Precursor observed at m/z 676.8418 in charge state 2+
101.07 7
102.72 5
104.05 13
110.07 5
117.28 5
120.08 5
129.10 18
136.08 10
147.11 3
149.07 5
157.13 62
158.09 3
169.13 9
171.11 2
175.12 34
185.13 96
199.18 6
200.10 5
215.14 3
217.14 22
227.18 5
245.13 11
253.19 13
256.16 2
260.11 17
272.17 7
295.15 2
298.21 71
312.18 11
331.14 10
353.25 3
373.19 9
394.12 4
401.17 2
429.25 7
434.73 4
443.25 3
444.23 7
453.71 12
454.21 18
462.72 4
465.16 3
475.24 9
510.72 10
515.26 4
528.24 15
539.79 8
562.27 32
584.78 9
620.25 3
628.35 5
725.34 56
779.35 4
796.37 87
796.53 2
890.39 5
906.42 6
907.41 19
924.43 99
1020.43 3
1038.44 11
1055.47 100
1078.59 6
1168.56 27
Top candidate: ALIMQAYSYHR
Confidence: firm, 99%
Other contenders: none found
Mods: none
Chemical formula: C61H93N17O16S
Precursor mass error: -1.2 ppm
Intensity explained: 87%
Bond coverage: 9 of 10
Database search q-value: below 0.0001
Organism: Paracoccus denitrificans
Observed mass: 1351.669 Da
Peak identities: 101.07 -> Q immonium, 104.05 -> M immonium, 110.07 -> H immonium, 136.08 -> Y immonium, 157.13 -> a2, 158.09 -> y1-NH3, 175.12 -> y1, 185.13 -> b2, 199.18 -> internal LI-CO, 200.10 -> internal QA, 217.14 -> internal IM-CO, 227.18 -> internal LI, 245.13 -> internal IM, 260.11 -> internal MQ, 295.15 -> y2-NH3, 298.21 -> b3, 312.18 -> y2, 331.14 -> internal MQA, 373.19 -> internal IMQ, 429.25 -> b4, 444.23 -> internal IMQA, 453.71 -> y7-H2O++, 454.21 -> y7-NH3++, 462.72 -> y7++, 475.24 -> y3, 528.24 -> y8++, 562.27 -> y4, 584.78 -> y9++, 628.35 -> b6, 725.34 -> y5, 779.35 -> y6-NH3, 796.37 -> y6, 906.42 -> y7-H2O, 907.41 -> y7-NH3, 924.43 -> y7, 1038.44 -> y8-NH3, 1055.47 -> y8, 1168.56 -> y9

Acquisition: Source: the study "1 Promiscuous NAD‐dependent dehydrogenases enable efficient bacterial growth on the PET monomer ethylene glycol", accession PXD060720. Sample: Paracoccus denitrificans SD1. Experimental condition: material: cells. Digestion enzyme: trypsin. Recorded with HCD fragmentation (instrument: Orbitrap Exploris 480).